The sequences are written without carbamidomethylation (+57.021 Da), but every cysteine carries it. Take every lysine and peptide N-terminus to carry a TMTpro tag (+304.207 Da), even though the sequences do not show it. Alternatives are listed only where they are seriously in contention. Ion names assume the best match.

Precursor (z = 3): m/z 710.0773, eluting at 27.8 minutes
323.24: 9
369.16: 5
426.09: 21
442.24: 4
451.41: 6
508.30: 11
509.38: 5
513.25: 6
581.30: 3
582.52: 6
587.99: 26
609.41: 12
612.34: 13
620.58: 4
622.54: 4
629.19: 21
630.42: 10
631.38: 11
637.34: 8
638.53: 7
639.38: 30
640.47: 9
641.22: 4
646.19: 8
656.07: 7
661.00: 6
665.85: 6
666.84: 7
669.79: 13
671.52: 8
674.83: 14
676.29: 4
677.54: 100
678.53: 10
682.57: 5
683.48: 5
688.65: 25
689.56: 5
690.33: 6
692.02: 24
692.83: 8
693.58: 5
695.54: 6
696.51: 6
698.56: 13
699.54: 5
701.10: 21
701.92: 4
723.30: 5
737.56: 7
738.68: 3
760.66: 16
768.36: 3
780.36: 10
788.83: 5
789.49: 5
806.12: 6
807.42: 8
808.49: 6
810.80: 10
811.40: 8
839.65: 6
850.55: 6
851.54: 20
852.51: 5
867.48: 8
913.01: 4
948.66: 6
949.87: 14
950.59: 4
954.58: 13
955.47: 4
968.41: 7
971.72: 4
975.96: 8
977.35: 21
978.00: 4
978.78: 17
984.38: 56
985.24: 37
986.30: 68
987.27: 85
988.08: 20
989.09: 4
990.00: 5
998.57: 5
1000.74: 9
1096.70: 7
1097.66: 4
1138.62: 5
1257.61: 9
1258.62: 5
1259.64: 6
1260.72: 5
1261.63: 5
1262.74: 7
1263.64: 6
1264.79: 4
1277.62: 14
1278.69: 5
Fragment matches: y1 +K 451.41, y2 +G 508.30, y3 +T 609.41, y4 +N 723.30, y5 +G 780.36, y6 +S 867.48, y7 +S 954.58, y10 +PPE 1277.62, y10++ 639.38, y11++ +N 696.51, b1 +K 737.56, b2 +N 851.54, b3 +P 948.66, b5++ +PE 587.99, b6++ +S 631.38, b7++ +S 674.83, b9++ +GN 760.66, b10++ +T 810.80, y2 isotope 509.38, b1 isotope 738.68, b2 isotope 852.51, y7 isotope 955.47, y10 isotope 1278.69
Best hit: KNPPESSGNTGK, confident, 99%
Elemental formula: C73[13C]21H157N19[15N]6O29
Backbone bonds with an ion: 10 of 11
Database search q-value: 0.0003
Protein: Metabotropic glycine receptor (GPR158, Q5T848)
Precursor neutral mass: 2127.210 Da
Order taken from the database: P4-E5

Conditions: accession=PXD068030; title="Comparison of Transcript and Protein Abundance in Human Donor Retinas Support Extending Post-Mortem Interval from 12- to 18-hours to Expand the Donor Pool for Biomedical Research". Sample origin: Homo sapiens. Enzymatic digestion was performed using trypsin. Precursors were fragmented using CID; instrument: Orbitrap Eclipse. Fragment m/z values are accurate only to about 0.5.